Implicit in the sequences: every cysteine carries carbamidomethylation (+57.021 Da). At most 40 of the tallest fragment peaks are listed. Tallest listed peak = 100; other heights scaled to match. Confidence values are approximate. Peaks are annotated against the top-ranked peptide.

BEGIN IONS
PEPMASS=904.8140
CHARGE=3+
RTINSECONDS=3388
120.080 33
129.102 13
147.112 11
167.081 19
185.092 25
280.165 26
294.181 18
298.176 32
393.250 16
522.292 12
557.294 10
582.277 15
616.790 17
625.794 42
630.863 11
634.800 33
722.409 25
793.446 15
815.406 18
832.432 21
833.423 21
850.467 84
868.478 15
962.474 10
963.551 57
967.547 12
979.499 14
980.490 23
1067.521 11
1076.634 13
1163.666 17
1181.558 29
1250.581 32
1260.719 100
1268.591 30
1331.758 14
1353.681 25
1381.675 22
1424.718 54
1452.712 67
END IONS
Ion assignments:
y1 +K: 147.112
y2 +F: 294.181
y3 +V: 393.250
y4 +E: 522.292
y6 +SL: 722.409
y7 +A: 793.446
y8 +G: 850.467
y9 +I: 963.551
y10 +I: 1076.634
y11 +S: 1163.666
y12 +P: 1260.719
y12++: 630.863
y13 +A: 1331.758
b8: 980.490
b9 +S: 1067.521
b10 +N: 1181.558
b11 +S: 1268.591
b11++: 634.800
b12 +L: 1381.675
b13 +A: 1452.712
y1-H2O: 129.102
b7-H2O: 815.406
b8-H2O: 962.474
b10-H2O++: 582.277
b11-H2O: 1250.581
b11-H2O++: 625.794
a12: 1353.681
a13: 1424.718
PS-H2O internal: 167.081
PS internal: 185.092
PSI-H2O internal: 280.165
PSI internal: 298.176
immonium F: 120.080
Likeliest peptide: Q[Deamidated]SSRPYLFSNSLAPSIIGASLEVFK
Confidence in the match: 0.80
Runners-up: QSSRPYLFSN[Deamidated]SLAPSIIGASLEVFK (confidence 0.05)
Source protein: 2-amino-3-ketobutyrate coenzyme A ligase (kbl, A0A2G9II59) | Location: 263-287 | Taxon: Prevotella intermedia

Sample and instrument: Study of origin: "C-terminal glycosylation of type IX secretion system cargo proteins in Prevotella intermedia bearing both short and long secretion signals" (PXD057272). The sample comes from Prevotella intermedia ATCC 25611 = DSM 20706. The sample: strain: ATCC 25611; medium: brain-heart infusion and tryptic soy broth with hemin, vitamin K and cysteine; time: 24 h growth. Enzyme used for proteolysis: trypsin. Which instrument? Orbitrap Fusion Lumos.